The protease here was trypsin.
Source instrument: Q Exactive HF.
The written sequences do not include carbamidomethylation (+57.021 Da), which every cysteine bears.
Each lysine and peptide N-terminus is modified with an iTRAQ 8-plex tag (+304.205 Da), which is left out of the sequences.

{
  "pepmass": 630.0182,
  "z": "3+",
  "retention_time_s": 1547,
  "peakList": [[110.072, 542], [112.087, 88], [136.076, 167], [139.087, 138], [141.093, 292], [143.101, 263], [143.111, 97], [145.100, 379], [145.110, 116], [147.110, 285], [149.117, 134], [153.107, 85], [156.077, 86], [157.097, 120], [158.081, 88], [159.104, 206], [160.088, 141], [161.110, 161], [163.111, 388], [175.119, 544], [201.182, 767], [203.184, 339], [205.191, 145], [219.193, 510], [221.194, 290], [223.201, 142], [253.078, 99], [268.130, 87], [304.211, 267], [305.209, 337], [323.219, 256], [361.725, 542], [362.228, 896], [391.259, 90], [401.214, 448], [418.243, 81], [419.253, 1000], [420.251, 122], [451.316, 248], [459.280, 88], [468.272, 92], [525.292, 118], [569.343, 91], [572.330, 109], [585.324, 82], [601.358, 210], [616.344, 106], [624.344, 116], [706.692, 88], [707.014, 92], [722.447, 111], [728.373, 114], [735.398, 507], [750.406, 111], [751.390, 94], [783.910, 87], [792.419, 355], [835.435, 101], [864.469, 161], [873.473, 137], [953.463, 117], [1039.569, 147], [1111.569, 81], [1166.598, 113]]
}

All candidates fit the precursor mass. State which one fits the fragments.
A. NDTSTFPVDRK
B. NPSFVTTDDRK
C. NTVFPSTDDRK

B: NPSFVTTDDRK. Matching the b and y ions to the spectrum gives 7 for A, 9 for B and 7 for C.

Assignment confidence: firm
Fragment matches:
y1 +K: 451.316
y2^2 +R: 304.211
y3 +D: 722.447
y3^2: 361.725
y6 +TTD: 1039.569
y10^2: 735.398
b1 +N: 419.253
b4 +PSF: 750.406
b8: 1166.598
b3-18: 585.324
a1: 391.259
precursor-17^3: 624.344
imm. R-17: 112.087
whole tag: 305.209